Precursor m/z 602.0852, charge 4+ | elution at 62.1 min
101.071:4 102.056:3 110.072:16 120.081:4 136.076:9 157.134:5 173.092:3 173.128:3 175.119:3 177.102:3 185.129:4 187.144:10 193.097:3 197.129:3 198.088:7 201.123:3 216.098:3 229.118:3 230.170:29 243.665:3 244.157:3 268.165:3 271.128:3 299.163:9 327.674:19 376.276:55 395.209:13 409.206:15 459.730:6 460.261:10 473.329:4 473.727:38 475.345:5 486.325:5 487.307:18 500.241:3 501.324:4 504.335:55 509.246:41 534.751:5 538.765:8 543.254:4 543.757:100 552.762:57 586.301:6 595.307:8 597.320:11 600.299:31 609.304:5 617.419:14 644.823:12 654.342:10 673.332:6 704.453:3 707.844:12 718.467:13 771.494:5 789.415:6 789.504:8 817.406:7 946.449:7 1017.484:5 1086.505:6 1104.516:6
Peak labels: {"376.276": "y1 +K(tmt)", "504.335": "y2 +Q", "617.419": "y3 +L", "718.467": "y4 +T", "789.504": "y5 +A", "460.261": "b2 +(tmt)-TE", "597.320": "b3 +H", "299.163": "b3 2+", "654.342": "b4 +G", "327.674": "b4 2+", "817.406": "b5 +Y", "409.206": "b5 2+", "946.449": "b6 +E", "473.727": "b6 2+", "1017.484": "b7 +A", "509.246": "b7 2+", "1104.516": "b8 +S", "552.762": "b8 2+", "609.304": "b9 2+ +I", "644.823": "b10 2+ +A", "673.332": "b11 2+ +G", "486.325": "y2-H2O", "244.157": "y2-NH3 2+", "771.494": "y5-H2O", "500.241": "b7-H2O 2+", "1086.505": "b8-H2O", "543.757": "b8-H2O 2+", "600.299": "b9-H2O 2+", "707.844": "b12-H2O 2+", "789.415": "a5", "157.134": "int(IA-CO)", "173.092": "int(AT)", "173.128": "int(SI-CO)", "185.129": "int(IA)", "198.088": "int(AGS-H2O)", "201.123": "int(SI)", "216.098": "int(AGS)", "101.071": "imm(Q)", "102.056": "imm(E)", "110.072": "imm(H)", "136.076": "imm(Y)", "230.170": "cleaved tag"}
Putative IDs:
#1 (tmt)-TEHGYEASIAGSAIATLQK(tmt): 98%
Modified residues: a TMT 6/10/11-plex tag on the N-terminus and a TMT 6/10/11-plex tag on K19
Chemical formula: C100[13C]8H175N25[15N]2O34
Monoisotopic mass: 2404.3004 Da
Error: +4.7 ppm
Backbone bonds with an ion: 15 of 18
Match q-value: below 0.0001
Protein: Titin (Ttn, A2ASS6)
Protein's organism: Mus musculus

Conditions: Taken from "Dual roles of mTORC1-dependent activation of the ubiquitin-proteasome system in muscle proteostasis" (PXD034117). The sample material stems from Mus musculus. Sample details: material: skeletal muscle. Proteolysis was carried out with trypsin. Spectra from Q Exactive HF.